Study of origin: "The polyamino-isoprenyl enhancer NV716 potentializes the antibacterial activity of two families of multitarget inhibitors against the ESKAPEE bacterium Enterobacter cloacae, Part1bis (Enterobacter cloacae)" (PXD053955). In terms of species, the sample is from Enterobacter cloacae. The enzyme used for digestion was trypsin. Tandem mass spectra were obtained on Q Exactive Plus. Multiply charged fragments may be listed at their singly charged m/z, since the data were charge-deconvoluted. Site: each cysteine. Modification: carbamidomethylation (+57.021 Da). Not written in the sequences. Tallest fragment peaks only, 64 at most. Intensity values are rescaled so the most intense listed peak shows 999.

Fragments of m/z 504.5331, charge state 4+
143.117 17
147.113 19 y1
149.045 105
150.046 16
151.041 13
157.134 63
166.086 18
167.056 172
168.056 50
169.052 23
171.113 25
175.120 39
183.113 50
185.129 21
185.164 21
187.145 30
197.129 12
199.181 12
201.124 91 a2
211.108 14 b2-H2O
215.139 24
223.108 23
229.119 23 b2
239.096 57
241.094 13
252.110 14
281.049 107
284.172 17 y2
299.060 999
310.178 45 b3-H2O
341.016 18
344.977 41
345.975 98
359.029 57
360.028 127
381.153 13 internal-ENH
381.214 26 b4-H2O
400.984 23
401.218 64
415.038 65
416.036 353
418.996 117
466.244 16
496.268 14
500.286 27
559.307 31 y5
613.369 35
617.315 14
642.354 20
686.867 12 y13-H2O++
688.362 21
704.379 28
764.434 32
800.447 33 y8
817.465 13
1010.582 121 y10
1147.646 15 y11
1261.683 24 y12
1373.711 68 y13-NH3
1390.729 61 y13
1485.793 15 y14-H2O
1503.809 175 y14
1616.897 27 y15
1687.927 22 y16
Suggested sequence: EVVAILENHPLLGAGFAHK
P(correct): 0.99
PTMs: none
Calculated monoisotopic mass: 2014.1000 Da
Precursor mass error: +1.6 ppm
Intensity explained: 22%
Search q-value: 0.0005
Protein match: Ribosomal protein L11 methyltransferase (prmA, A0A330GFL7)
Protein's organism: Enterobacter cloacae
Observed mass: 2014.103 Da
Order not shown by the fragments: E1-V2, P10-L11, L12-A14, G15-A17